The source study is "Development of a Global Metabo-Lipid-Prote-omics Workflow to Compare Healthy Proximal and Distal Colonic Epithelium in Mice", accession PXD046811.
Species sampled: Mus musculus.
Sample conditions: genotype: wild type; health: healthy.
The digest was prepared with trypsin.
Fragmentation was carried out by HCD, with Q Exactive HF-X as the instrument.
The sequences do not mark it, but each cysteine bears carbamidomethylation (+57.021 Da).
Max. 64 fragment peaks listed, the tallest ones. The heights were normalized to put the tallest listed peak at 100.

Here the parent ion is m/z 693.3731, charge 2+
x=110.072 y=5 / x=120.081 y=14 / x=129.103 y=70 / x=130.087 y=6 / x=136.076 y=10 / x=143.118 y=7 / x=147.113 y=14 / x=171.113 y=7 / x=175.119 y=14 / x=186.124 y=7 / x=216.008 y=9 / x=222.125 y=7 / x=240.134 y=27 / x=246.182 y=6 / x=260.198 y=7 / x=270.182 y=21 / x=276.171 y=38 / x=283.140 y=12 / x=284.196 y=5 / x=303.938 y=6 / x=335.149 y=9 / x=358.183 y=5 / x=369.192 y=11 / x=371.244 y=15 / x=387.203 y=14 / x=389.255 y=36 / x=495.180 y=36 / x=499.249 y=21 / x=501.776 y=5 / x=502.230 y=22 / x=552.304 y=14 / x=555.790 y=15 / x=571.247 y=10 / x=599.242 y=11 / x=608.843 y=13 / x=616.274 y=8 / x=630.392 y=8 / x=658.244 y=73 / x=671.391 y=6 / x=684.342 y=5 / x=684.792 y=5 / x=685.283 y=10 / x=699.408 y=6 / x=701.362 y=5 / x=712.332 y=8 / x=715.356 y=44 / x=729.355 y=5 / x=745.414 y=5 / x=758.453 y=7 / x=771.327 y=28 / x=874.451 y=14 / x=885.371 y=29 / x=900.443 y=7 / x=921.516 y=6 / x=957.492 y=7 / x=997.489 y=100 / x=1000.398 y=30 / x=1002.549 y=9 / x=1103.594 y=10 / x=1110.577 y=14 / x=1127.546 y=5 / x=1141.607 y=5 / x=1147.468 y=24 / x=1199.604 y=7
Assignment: FKLPGQPPASMGR
How sure: 0.90
Other contenders: n/a
Modified residues: none
Formula: C62H100N18O16S
Theoretical neutral mass: 1384.7285 Da
Precursor error: +2.2 ppm
Share of listed intensity explained: 34%
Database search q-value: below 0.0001
Protein match: Rab GDP dissociation inhibitor beta (Gdi2, Q61598)
Position in protein: 56-68
Organism: Mus musculus
Residues whose order the peaks leave open: F1-K2, G5-Q6, P7-G12
Assignments:
x=110.072 y=5 "n/a" / x=120.081 y=14 "immonium F" / x=129.103 y=70 "n/a" / x=130.087 y=6 "n/a" / x=136.076 y=10 "n/a" / x=143.118 y=7 "n/a" / x=147.113 y=14 "n/a" / x=171.113 y=7 "n/a" / x=175.119 y=14 "y1" / x=186.124 y=7 "n/a" / x=216.008 y=9 "n/a" / x=222.125 y=7 "n/a" / x=240.134 y=27 "n/a" / x=246.182 y=6 "n/a" / x=260.198 y=7 "n/a" / x=270.182 y=21 "n/a" / x=276.171 y=38 "b2" / x=283.140 y=12 "internal-PGQ" / x=284.196 y=5 "n/a" / x=303.938 y=6 "n/a" / x=335.149 y=9 "n/a" / x=358.183 y=5 "y7^2+" / x=369.192 y=11 "n/a" / x=371.244 y=15 "b3-H2O" / x=387.203 y=14 "n/a" / x=389.255 y=36 "b3" / x=495.180 y=36 "n/a" / x=499.249 y=21 "y10^2+" / x=501.776 y=5 "n/a" / x=502.230 y=22 "n/a" / x=552.304 y=14 "n/a" / x=555.790 y=15 "y11^2+" / x=571.247 y=10 "n/a" / x=599.242 y=11 "n/a" / x=608.843 y=13 "n/a" / x=616.274 y=8 "n/a" / x=630.392 y=8 "n/a" / x=658.244 y=73 "n/a" / x=671.391 y=6 "b6" / x=684.342 y=5 "n/a" / x=684.792 y=5 "n/a" / x=685.283 y=10 "n/a" / x=699.408 y=6 "n/a" / x=701.362 y=5 "n/a" / x=712.332 y=8 "n/a" / x=715.356 y=44 "y7" / x=729.355 y=5 "n/a" / x=745.414 y=5 "n/a" / x=758.453 y=7 "n/a" / x=771.327 y=28 "n/a" / x=874.451 y=14 "n/a" / x=885.371 y=29 "n/a" / x=900.443 y=7 "y9" / x=921.516 y=6 "n/a" / x=957.492 y=7 "n/a" / x=997.489 y=100 "y10" / x=1000.398 y=30 "n/a" / x=1002.549 y=9 "n/a" / x=1103.594 y=10 "n/a" / x=1110.577 y=14 "y11" / x=1127.546 y=5 "n/a" / x=1141.607 y=5 "n/a" / x=1147.468 y=24 "n/a" / x=1199.604 y=7 "n/a"
Probable co-eluting peptide: GILTKEDAELAVK (2+, m/z 693.90): 147.113 y1; 171.113 b2; 246.182 y2; 284.196 b3; 745.414 y7; 874.451 y8; 957.492 b9; 1002.549 y9; 1103.594 y10; 1141.607 b11